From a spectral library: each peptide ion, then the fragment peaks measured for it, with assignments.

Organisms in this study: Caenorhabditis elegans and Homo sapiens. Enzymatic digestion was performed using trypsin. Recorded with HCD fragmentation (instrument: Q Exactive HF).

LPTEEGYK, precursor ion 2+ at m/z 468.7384
70.066:91 (imm. P);
72.082:18;
84.045:9 (imm. E-H2O);
84.082:20 (imm. K-NH3);
86.097:100 (imm. L/I);
101.072:6;
102.055:6 (imm. E);
110.060:6;
110.072:18;
120.081:29;
127.087:7;
129.103:34 (y1-H2O);
130.086:15 (y1-NH3);
136.076:17 (imm. Y);
147.113:35 (y1);
155.081:8;
169.061:6;
171.076:9;
171.113:15 (PT-CO internal);
181.097:11 (PT-H2O internal);
183.149:16 (a2);
189.086:10;
198.124:15;
199.108:11 (PT internal);
210.063:7;
211.144:7 (b2);
217.082:8;
226.118:11;
267.107:7;
310.176:7 (y2);
367.197:14 (y3);
394.123:7;
412.195:84 (y7++);
451.181:8;
496.242:14 (y4);
625.286:17 (y5);
649.282:6;
726.331:50 (y6);
736.316:8;
823.386:30 (y7)
Assignment confidence: 99%

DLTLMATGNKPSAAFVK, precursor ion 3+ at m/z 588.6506
129.103:19 (y1-H2O);
130.087:9 (y1-NH3);
136.062:4;
136.076:6;
147.113:15 (y1);
157.134:12;
175.119:45;
183.113:5;
185.128:5;
187.144:20;
201.124:56 (a2);
215.139:13;
226.118:4;
229.118:14 (b2);
235.107:7;
246.181:7 (y2);
263.103:9;
267.149:100;
273.119:6 (TGN internal);
290.146:5;
295.144:13;
312.155:13 (b3-H2O);
330.131:4;
330.168:7 (b3);
378.130:11;
410.169:5;
420.188:5;
437.215:43;
535.213:4;
552.242:23;
560.312:5 (y11++);
595.832:7 (y12++);
651.311:36;
661.355:9 (y13++);
719.411:14 (y7);
762.404:6;
766.337:37;
881.365:88;
1018.571:4 (y10);
1028.433:25
Assignment confidence: 99%

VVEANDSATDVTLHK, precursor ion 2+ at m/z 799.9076
110.072:29 (imm. H);
112.051:36;
129.102:57 (y1-H2O);
130.086:11 (y1-NH3);
136.062:37;
147.113:28 (y1);
152.057:17;
171.149:100 (a2);
175.119:20;
183.076:10;
186.087:10 (AN internal);
199.144:69 (b2);
201.123:11 (VT internal);
202.082:10;
216.098:9;
229.118:19 (VE internal);
244.093:16;
249.098:12;
251.151:10 (LH internal);
266.161:14 (y2-H2O);
267.108:29;
284.171:33 (y2);
297.119:13 (EAN-H2O internal);
312.049:13;
315.130:13 (EAN internal);
328.187:29 (b3);
330.060:11;
380.194:19;
397.256:10 (y3);
498.304:21 (y4);
597.370:10 (y5);
613.245:13;
712.396:10 (y6);
813.446:18 (y7);
884.483:20 (y8);
971.520:24 (y9);
1086.539:16 (y10);
1200.579:26 (y11);
1271.631:22 (y12);
1400.667:18 (y13)
Assignment confidence: 99%